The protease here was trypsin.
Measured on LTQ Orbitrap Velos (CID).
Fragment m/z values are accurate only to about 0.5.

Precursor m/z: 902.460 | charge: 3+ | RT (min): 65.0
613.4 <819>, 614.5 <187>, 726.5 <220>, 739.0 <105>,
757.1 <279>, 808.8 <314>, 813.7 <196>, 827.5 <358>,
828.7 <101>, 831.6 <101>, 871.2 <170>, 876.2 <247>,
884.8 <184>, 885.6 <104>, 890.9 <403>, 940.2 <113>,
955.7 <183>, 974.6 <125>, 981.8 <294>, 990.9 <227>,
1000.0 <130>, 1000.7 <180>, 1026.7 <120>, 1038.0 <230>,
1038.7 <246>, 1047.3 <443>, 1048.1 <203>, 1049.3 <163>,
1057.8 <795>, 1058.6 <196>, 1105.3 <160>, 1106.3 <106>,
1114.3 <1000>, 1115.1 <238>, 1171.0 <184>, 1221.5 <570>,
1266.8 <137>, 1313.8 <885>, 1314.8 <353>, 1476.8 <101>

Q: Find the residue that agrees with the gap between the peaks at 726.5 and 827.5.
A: Taking the difference yields 101.0, in agreement with threonine (T), residue mass 101.0.

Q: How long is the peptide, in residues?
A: A total of 23 residues.

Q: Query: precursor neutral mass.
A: Neutral mass = 3 × (m/z − 1.00728) = 2704.358 Da.

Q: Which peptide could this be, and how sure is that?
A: YTTIIDEEDIRESNAQTIPDILR - confident, 99%

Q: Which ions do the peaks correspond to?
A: 613.4 y5+; 726.5 y6+; 757.1 y13++; 813.7 y14++; 827.5 y7+; 828.7 y7+ iso1; 831.6 b14-H2O++; 871.2 y15++; 876.2 b15++; 940.2 b16++; 955.7 y8+; 1000.0 y17++; 1026.7 y9+; 1047.3 b18++; 1057.8 y18++; 1105.3 y19-H2O++; 1114.3 y19++; 1171.0 y20++; 1221.5 y21++

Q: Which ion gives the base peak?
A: m/z 1114.3 is y19++: the last 19 residues (IDEEDIRESNAQTIPDILR), charge 2+.

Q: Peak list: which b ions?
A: b15, b16 and b18.